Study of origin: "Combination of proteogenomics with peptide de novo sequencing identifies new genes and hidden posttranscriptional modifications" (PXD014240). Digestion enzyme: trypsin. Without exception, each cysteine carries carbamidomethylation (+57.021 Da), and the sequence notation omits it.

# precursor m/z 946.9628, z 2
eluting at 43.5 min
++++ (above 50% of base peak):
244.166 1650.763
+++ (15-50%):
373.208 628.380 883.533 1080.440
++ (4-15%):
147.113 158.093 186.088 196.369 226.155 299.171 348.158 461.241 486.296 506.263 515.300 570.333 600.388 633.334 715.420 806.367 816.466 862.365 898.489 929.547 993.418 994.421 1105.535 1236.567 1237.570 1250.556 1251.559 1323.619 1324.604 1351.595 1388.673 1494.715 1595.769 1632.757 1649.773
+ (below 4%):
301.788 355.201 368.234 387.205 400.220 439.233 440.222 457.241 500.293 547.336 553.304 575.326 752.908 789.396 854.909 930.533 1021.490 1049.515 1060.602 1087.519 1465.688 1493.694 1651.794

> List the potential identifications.
NALTGLSMGGGKGGADFDPK, 99%

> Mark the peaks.
147.113 = y1 | 244.166 = y2 | 506.263 = y4 | 806.367 = y8 | 1105.535 = y12 | 1236.567 = y13 | 1493.694 = y16 | 186.088 = b2 | 299.171 = b3 | 400.220 = b4 | 457.241 = b5 | 1649.773 = b18 | 226.155 = y2-H2O | 1087.519 = y12-H2O | 439.233 = b5-H2O | 553.304 = b6-NH3 | 158.093 = a2 | 1237.570 = y13 isotope

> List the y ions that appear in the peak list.
y1, y2, y4, y8, y12, y13 and y16.